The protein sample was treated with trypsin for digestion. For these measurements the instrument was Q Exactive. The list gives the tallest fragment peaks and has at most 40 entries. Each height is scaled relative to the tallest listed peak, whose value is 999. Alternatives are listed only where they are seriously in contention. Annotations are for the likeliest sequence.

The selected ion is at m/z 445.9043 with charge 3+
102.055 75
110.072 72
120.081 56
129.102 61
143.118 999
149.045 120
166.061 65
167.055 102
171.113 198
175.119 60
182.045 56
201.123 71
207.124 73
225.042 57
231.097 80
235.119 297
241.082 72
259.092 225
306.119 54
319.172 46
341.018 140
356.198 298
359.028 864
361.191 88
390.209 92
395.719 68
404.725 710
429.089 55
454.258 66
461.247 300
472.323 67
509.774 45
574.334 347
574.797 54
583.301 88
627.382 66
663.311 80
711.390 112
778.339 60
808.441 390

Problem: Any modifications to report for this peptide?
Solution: The answer is no.

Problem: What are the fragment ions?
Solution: 102.055 -> immonium E; 110.072 -> immonium H; 143.118 -> a2+; 171.113 -> b2+; 175.119 -> y1+; 207.124 -> int PH-CO; 231.097 -> int EE-CO; 235.119 -> int PH; 241.082 -> int EE-H2O; 259.092 -> int EE; 319.172 -> y3+; 356.198 -> y7++; 390.209 -> y4+; 395.719 -> y8-H2O++; 404.725 -> y8++; 454.258 -> y9++; 461.247 -> y5+; 509.774 -> y10-H2O++; 574.334 -> y6+; 583.301 -> y11++; 711.390 -> y7+; 808.441 -> y8+

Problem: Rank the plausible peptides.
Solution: GLEEVPHLAASGR
Probability: 0.99

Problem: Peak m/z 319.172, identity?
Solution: At m/z 319.172: y3+, corresponding to the last 3 residues (SGR), charge 1+.

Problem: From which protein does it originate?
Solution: Helicase (mgpS, A0A9W6GQM3, Methylocystis echinoides), residues 711 to 723; the same sequence is also encoded elsewhere (other genes: 2).

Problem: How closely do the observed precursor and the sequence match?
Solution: The expected m/z is 445.9054, making the error -2.4 ppm.